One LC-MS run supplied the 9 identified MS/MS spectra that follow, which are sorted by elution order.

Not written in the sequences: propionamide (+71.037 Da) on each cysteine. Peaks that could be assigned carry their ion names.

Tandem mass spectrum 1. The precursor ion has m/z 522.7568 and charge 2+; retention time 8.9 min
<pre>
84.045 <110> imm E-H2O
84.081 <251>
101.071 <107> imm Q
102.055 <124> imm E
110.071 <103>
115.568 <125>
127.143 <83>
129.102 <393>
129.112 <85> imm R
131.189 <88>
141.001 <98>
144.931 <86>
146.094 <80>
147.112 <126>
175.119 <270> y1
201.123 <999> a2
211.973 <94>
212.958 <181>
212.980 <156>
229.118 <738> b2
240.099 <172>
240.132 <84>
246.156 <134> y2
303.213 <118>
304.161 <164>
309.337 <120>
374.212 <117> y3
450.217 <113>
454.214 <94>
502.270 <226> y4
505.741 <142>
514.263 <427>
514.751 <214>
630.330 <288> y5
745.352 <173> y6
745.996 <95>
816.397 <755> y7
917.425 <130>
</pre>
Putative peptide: VEADQQQAR (prob. 0.99)
Mods: none
Theoretical neutral mass: 1043.4996 Da
Error: -0.5 ppm

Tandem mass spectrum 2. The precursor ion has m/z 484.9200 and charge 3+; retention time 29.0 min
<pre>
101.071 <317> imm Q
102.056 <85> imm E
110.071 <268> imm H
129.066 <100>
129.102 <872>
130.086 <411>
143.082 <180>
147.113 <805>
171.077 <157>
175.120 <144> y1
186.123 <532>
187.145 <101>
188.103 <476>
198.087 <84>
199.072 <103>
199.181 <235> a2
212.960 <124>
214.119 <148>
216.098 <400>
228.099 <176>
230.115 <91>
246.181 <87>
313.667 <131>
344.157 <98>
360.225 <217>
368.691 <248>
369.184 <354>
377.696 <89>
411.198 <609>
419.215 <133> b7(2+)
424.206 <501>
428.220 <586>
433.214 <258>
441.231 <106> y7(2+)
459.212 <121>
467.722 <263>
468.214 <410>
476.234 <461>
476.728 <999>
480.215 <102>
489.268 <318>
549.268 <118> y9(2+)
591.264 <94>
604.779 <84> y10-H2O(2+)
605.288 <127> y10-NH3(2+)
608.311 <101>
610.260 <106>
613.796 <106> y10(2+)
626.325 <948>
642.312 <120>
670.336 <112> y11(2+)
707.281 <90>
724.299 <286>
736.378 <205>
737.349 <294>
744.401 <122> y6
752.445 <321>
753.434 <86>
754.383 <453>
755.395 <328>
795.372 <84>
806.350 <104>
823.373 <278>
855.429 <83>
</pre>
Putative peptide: LLESEHQELQAR (prob. 0.90)
Mods: none
Theoretical neutral mass: 1451.7369 Da
Error: +0.9 ppm

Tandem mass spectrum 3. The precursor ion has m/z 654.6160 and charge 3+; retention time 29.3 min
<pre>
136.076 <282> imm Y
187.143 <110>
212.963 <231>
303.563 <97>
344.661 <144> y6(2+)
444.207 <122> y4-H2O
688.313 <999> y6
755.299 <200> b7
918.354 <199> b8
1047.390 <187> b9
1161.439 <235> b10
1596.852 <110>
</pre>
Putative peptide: SSEHENAYENIPEEEGK (prob. 0.90)
Mods: none
Theoretical neutral mass: 1960.8286 Da
Error: -1.3 ppm

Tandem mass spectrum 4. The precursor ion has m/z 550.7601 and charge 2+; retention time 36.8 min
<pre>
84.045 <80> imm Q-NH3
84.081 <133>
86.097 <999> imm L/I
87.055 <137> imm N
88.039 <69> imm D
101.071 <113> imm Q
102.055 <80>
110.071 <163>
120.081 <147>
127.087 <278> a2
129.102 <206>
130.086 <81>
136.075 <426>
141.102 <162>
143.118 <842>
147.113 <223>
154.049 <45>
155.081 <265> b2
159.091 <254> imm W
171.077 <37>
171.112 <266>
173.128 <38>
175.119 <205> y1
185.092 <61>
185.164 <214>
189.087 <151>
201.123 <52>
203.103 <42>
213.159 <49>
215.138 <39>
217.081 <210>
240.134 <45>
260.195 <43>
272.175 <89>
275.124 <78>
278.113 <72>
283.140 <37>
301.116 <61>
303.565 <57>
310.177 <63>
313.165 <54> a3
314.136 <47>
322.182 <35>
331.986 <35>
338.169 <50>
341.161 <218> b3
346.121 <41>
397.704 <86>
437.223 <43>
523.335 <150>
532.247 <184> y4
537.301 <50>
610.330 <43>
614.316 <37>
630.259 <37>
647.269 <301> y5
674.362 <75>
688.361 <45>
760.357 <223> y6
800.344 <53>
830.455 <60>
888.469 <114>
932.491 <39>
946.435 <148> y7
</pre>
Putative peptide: GPWLDQNDR (prob. 0.99)
Mods: none
Theoretical neutral mass: 1099.5047 Da
Error: +0.9 ppm

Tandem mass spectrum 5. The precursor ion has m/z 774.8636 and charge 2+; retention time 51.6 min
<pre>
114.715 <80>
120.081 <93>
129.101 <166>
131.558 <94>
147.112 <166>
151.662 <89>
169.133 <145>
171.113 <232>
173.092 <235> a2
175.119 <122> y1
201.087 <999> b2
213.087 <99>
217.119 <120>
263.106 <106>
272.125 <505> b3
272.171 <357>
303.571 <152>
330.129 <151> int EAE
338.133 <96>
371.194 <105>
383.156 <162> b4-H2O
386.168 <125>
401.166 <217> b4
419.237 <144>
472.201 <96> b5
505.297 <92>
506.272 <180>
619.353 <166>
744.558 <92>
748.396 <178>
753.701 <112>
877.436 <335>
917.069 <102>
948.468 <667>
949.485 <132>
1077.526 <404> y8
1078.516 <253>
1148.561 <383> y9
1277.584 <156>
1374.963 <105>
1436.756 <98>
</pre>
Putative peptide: AEAEAASEVWCRR (prob. 0.90)
Mods: only the fixed ones
Theoretical neutral mass: 1547.7151 Da
Error: -1.6 ppm

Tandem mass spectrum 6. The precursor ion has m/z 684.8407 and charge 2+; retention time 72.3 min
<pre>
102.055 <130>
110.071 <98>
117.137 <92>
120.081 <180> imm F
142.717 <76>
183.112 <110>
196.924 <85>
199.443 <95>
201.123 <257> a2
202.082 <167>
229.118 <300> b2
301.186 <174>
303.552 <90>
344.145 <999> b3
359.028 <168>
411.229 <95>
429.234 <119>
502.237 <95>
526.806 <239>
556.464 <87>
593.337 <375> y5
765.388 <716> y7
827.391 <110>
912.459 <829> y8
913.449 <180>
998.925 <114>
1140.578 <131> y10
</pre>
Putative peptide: LDDLFGDAALYR (prob. 0.90)
Mods: none
Theoretical neutral mass: 1367.6721 Da
Error: -3.9 ppm

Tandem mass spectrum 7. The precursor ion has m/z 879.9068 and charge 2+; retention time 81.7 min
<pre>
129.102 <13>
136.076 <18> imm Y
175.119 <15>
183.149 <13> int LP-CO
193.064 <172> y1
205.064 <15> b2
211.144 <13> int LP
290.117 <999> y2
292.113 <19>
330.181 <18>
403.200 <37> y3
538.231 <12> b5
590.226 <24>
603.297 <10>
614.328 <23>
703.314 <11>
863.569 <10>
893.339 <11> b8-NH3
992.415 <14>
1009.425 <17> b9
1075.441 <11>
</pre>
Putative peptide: GM(ox)YGIENEVFLSLPC (prob. 0.90)
Mods: oxidation on M2
Theoretical neutral mass: 1757.8004 Da
Error: -0.8 ppm

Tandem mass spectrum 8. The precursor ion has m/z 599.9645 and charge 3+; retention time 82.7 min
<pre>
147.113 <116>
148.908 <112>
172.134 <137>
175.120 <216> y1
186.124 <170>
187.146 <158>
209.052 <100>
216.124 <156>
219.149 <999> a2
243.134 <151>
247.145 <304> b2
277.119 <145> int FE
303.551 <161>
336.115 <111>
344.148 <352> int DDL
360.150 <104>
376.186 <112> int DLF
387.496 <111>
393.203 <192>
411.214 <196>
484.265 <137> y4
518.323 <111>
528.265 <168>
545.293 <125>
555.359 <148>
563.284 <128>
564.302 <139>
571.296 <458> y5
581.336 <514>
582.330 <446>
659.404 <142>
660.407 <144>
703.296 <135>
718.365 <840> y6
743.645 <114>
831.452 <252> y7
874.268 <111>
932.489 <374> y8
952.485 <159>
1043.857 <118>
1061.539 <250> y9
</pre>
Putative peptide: FVDDLFETIFSTAHR (prob. 0.99)
Mods: none
Theoretical neutral mass: 1796.8733 Da
Error: -0.9 ppm

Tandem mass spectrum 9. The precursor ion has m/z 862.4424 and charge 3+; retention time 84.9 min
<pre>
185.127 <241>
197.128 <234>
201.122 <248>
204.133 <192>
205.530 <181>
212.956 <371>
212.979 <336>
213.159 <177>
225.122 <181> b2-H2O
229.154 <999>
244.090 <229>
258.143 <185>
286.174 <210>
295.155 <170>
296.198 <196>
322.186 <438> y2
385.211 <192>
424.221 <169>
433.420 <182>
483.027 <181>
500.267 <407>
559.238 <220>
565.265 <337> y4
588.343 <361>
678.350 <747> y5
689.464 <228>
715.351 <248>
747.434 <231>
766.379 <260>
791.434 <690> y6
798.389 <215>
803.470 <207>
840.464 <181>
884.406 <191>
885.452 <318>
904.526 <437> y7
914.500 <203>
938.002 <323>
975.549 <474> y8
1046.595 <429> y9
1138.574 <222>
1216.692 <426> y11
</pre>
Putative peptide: ELENPEETAEQVGLAALIIQDFR (prob. 0.90)
Mods: none
Theoretical neutral mass: 2584.3021 Da
Error: +1.3 ppm

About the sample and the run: Origin (species): Bos taurus. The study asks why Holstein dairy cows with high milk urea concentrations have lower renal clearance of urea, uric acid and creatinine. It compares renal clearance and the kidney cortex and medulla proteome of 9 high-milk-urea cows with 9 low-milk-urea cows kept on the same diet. Conditions of this sample: strain: German Holstein; material: kidney cortex and medulla; medium: total mixed ration, 15% crude protein. Digestion protease: trypsin. Data acquired on Q Exactive HF.